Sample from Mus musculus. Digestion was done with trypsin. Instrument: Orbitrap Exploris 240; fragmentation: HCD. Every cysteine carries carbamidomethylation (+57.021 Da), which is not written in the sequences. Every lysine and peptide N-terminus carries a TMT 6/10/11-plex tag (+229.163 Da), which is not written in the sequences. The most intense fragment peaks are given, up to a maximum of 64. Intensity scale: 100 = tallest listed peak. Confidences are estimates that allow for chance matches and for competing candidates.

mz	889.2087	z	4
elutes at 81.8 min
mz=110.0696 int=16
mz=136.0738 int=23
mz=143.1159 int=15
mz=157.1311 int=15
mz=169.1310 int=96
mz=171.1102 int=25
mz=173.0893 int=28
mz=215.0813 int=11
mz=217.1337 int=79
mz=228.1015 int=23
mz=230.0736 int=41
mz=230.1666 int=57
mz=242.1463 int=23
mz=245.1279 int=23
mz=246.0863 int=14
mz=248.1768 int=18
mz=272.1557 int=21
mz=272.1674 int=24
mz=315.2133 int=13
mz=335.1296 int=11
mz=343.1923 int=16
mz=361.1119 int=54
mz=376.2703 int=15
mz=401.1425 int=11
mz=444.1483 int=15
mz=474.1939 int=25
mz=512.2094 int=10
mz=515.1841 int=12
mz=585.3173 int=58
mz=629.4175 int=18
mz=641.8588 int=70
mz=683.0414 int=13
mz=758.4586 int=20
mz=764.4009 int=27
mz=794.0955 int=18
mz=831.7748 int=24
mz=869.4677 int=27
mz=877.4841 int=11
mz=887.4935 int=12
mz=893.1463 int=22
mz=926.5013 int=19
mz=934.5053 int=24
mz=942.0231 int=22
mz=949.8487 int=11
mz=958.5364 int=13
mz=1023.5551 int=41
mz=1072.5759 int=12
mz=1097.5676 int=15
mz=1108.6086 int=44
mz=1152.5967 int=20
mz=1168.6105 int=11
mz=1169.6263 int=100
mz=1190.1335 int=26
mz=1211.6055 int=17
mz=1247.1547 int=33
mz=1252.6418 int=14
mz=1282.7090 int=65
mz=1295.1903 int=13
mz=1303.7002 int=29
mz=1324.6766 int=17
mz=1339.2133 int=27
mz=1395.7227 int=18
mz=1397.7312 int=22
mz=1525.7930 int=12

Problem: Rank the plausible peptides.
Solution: NDM(ox)TAVALNYGIYKQDLPNAEEKPR
Confidence in the match: probable, 90%

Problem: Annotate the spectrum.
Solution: {"Imm-Y": 136.0738, "internal AV-CO": 143.1159, "internal AV": 171.1102, "internal TA": 173.0893, "tag ion": 230.1666, "internal AVA": 242.1463, "internal TAV": 272.1557, "y2": 272.1674, "y3++": 315.2133, "internal NYG": 335.1296, "internal TAVA": 343.1923, "y8++": 585.3173, "y3": 629.4175, "y9++": 641.8588, "y4": 758.4586, "internal YKQD": 764.4009, "y17+++": 831.7748, "y18+++": 869.4677, "y5": 887.4935, "y19+++": 893.1463, "y12++": 942.0231, "y21+++": 949.8487, "y6": 958.5364, "y13++": 1023.5551, "y7": 1072.5759, "y15++": 1108.6086, "y8-NH3": 1152.5967, "y8": 1169.6263, "y16++": 1190.1335, "y17++": 1247.1547, "y9": 1282.7090, "y18-NH3++": 1295.1903, "y18++": 1303.7002, "y19++": 1339.2133, "y10": 1397.7312, "y11": 1525.7930}

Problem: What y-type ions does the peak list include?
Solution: y2, y3, y4, y5, y6, y7, y8, y9, y10, y11, y12, y13, y15, y16, y17, y18, y19 and y21.